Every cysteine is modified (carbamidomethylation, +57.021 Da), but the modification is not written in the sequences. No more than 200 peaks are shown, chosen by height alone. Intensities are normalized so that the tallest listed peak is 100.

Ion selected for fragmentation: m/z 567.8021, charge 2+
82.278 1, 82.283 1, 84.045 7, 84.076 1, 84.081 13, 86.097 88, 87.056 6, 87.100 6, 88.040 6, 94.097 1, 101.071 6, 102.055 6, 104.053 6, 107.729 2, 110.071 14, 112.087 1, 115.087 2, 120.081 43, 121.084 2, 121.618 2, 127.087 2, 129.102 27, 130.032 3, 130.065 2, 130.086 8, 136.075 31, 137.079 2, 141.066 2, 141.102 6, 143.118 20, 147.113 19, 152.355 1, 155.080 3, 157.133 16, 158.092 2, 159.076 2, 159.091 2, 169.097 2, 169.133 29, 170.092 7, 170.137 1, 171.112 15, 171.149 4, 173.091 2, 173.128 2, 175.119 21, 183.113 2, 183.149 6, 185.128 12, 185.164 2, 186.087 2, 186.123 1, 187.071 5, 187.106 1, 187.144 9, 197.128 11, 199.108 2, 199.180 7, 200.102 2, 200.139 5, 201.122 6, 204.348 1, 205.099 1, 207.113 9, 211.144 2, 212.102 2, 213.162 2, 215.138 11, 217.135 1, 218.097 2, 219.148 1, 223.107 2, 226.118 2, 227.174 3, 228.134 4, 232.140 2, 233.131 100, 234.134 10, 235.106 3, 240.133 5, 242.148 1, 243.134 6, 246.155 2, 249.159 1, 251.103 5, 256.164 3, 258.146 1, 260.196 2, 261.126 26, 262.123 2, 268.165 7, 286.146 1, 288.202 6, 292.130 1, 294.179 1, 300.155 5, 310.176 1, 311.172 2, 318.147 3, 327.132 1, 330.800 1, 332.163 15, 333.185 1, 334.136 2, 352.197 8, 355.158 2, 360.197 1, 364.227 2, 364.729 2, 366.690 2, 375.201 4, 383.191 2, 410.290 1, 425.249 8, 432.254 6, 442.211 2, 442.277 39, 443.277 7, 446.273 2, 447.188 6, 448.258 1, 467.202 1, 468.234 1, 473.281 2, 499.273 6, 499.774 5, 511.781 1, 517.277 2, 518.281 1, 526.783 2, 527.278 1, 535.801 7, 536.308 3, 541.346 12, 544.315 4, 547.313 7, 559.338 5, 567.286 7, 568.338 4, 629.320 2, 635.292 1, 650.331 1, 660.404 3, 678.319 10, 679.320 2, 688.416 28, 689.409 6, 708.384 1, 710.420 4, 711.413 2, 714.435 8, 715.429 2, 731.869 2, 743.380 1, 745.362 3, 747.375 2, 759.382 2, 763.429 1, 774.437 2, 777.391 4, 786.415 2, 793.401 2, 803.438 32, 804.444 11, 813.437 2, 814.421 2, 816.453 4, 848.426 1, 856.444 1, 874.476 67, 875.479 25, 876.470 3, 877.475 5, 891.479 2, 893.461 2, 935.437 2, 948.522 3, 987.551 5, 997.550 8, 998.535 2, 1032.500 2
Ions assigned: L/I immonium (86.097), L/I immonium iso1 (87.100), D immonium (88.040), M immonium (104.053), R-NH3 immonium (112.087), F immonium (120.081), F immonium iso1 (121.084), int. VA-CO (143.118), int. IA-CO (157.133), y1-NH3 (158.092), int. AD-CO (159.076), int. VA (171.112), y1 (175.119), int. IA (185.128), int. AD (187.071), b2-CH4SO (197.128), a2 (233.131), a2 iso1 (234.134), y2 (246.155), b2 (261.126), b3-CH4SO (268.165), int. IAD (300.155), b3 (332.163), b4-CH4SO (383.191), y4-NH3 (425.249), y4 (442.277), y4 iso1 (443.277), b4 (447.188), p-CH4SO(2+) (535.801), y5 (541.346), y6 (688.416), y7-NH3 (786.415), y7 (803.438), y7 iso1 (804.444), y8 (874.476), y8 iso1 (875.479), y9 (987.551)
Peptide: M[Oxidation]IADFVPVAR
Confidence: 0.99
Theoretical neutral mass: 1133.5903 Da
Matched intensity: 55%
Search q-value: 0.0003
Observed mass: 1133.590 Da
Order not shown by the fragments: P7-V8

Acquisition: Digestion: trypsin.